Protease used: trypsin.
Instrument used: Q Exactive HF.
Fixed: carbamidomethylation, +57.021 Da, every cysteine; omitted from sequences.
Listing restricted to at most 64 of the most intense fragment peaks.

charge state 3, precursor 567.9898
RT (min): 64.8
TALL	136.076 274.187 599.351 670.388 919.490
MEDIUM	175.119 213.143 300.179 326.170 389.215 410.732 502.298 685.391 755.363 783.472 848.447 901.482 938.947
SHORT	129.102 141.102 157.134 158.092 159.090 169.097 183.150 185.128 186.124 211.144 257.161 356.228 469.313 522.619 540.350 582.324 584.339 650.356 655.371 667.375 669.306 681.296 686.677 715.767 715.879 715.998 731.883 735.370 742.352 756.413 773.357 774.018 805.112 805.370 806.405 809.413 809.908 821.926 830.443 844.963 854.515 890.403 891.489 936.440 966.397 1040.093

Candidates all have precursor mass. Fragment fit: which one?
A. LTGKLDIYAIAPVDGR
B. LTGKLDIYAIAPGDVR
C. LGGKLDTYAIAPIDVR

(C)
The b and y ions that match come to 1 for A, 3 for B and 15 for C.

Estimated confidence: near certain, 99%
Assignments:
| m/z | ion |
|---|---|
| 274.19 | y2 |
| 599.35 | y5 |
| 919.49 | b9 |
| 670.39 | y6 |
| 136.08 | immonium Y |
| 300.18 | y5++ |
| 848.45 | b8 |
| 783.47 | y7 |
| 175.12 | y1 |
| 685.39 | b7 |
| 326.17 | internal-PID |
| 389.22 | y3 |
| 901.48 | b9-H2O |
| 502.30 | y4 |
| 183.15 | internal-PI-CO |
| 157.13 | internal-AI-CO |
| 469.31 | b5 |
| 582.32 | y5-NH3 |
| 356.23 | b4 |
| 185.13 | internal-AI |
| 211.14 | internal-PI |
| 584.34 | b6 |
| 667.38 | b7-H2O |
| 257.16 | y2-NH3 |
| 186.12 | internal-GK |
| 158.09 | y1-NH3 |
| 854.52 | y8 |
| 891.49 | a9 |
| 141.10 | internal-AP-CO |
| 169.10 | internal-AP |
| 830.44 | b8-H2O |